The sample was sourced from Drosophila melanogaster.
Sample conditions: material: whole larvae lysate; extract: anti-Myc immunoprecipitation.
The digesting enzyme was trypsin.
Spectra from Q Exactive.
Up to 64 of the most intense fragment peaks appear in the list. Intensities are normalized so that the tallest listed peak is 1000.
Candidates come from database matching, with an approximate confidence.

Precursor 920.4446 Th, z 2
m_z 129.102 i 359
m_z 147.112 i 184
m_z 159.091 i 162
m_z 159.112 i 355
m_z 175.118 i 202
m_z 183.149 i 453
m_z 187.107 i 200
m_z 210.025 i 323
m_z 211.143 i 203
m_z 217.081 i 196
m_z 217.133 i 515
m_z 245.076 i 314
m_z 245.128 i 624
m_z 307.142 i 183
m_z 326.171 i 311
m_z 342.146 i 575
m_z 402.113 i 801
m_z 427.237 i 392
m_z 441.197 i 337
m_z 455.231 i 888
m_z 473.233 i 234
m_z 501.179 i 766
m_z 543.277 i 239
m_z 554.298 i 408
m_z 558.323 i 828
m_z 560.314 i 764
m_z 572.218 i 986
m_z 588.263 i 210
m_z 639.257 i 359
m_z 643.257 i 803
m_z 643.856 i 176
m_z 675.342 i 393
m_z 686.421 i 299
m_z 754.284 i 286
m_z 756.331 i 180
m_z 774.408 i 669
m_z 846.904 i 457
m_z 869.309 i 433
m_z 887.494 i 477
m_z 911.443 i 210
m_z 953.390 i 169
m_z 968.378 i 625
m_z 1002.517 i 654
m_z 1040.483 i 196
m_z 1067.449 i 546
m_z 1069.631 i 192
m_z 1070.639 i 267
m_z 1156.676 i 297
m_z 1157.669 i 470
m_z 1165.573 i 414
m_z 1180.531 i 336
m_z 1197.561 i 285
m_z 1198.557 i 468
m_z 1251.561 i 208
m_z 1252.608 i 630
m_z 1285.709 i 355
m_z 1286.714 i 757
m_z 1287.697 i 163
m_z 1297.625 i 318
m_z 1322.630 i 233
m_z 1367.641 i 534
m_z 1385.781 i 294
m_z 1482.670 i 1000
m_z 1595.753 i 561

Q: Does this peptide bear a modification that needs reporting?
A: No modifications to list.

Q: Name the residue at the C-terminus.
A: Residue: arginine (R).

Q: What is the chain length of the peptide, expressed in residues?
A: Length: 17 residues.

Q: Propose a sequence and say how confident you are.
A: FPIDDSYDIVDSAGVAR
Assignment confidence: 0.99

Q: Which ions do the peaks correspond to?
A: {"y1": 175.118, "a2": 217.133, "b2": 245.128, "int(PID)": 326.171, "int(PIDD)": 441.197, "b4-H2O": 455.231, "b4": 473.233, "y6": 560.314, "b5": 588.263, "y7": 675.342, "y8": 774.408, "y16²⁺": 846.904, "y9": 887.494, "p-H2O²⁺": 911.443, "b8": 953.390, "y10": 1002.517, "y11": 1165.573, "y12": 1252.608, "y13": 1367.641, "y14": 1482.670, "y15": 1595.753}

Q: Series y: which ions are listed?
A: y1, y6, y7, y8, y9, y10, y11, y12, y13, y14, y15 and y16.